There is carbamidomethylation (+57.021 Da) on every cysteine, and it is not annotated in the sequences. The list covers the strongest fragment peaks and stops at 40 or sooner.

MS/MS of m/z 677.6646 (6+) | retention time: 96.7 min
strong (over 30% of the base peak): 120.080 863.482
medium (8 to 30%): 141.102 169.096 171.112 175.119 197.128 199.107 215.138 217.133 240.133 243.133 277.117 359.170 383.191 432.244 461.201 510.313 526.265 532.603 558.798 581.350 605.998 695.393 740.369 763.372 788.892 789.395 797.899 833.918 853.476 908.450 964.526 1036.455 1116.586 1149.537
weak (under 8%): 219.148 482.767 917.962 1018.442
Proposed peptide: EIGTSSGQFELFVTTANSPFNPAAPTFDST(-18.01)TPANAHVVR, probability 15% or EIGTSSGQFELFVTTANSPFNPAAPT(-18.01)FDSTTPANAHVVR, probability 10% or EIGTSSGQFELFVTTANSPFNPAAPTFDS(-18.01)TTPANAHVVR, probability 10%
The doubt is over which residue is modified.
Peak annotations (first sequence):
ion	m/z
y1+	175.119
y4+	510.313
y5+	581.350
y6+	695.393
y8+	863.482
y8++	432.244
y9+	964.526
y9++	482.767
y15++	797.899
b2+	243.133
b10+	1036.455
b11+	1149.537
y11-H2O+	1116.586
y11-H2O++	558.798
y14-H2O++	740.369
y15-H2O++	788.892
y18-H2O++	908.450
b4-H2O+	383.191
b10-H2O+	1018.442
a2+	215.138
int PA-CO	141.102
int PA	169.096
int IG	171.112
int PT	199.107
int PAA	240.133
int FE	277.117
int PFN	359.170
int PTFD	461.201
imm F	120.080
y15-H2O++ 13C	789.395

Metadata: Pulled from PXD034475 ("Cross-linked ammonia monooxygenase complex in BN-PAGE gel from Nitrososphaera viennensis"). Sample origin: Nitrososphaera viennensis EN76. Experimental condition: strain: EN76; material: membrane protein complex (ammonia monooxygenase band); treatment: DSSO cross-linking; medium: freshwater medium with ammonium chloride and pyruvate, continuous culture; extract: DDM membrane extract, BN-PAGE band 7. Proteolysis was carried out with trypsin. Fragmentation by HCD; spectra measured on Q Exactive HF.